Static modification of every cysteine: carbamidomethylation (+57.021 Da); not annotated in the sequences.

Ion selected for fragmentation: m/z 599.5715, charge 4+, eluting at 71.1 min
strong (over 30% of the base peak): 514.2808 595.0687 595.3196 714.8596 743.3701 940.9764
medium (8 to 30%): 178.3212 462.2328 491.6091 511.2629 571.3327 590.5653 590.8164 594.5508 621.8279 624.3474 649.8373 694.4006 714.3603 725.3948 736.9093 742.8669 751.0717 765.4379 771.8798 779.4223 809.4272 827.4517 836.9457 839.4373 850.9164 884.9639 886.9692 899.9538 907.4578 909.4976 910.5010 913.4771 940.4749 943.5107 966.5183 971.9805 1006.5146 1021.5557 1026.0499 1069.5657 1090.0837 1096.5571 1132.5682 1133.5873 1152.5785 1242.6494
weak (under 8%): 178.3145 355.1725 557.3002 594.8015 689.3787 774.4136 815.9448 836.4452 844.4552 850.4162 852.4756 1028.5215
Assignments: {"355.1725": "c3", "462.2328": "b10++", "491.6091": "y13+++", "511.2629": "c5", "571.3327": "z5", "595.0687": "precursor-H2O++++", "595.3196": "precursor-NH3++++", "624.3474": "c6", "689.3787": "c14++", "725.3948": "c7", "736.9093": "y13++", "779.4223": "z14++", "815.9448": "y15++", "827.4517": "c16++", "836.4452": "z16++", "836.9457": "z16++ isotope", "839.4373": "c9", "844.4552": "y16++", "884.9639": "c17++", "886.9692": "z17++", "913.4771": "c18++", "943.5107": "z18++", "1021.5557": "z20++", "1026.0499": "c20++", "1069.5657": "c21++", "1090.0837": "z21++", "1133.5873": "c22++"}
What it could be:
  EAHVGLTGGTPNLIYIDGKPSQK (0.99)
Formula: C106H171N29O34 | Precursor mass error: +1.1 ppm | Matched intensity: 45% | Bonds covered: 15 of 22 | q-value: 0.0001 | Observed mass: 2394.257 Da | Order taken from the database: E1-A2, V4-G5, P11-I14, Y15-I16, K19-P20

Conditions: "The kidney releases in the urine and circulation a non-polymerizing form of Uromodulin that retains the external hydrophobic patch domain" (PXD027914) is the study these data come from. Recorded for this sample: organism: Homo sapiens; method: Orbitrap Fusion Lumos, trypsin digest, EThcD. The sample was digested using trypsin. The experiment used EThcD for fragmentation.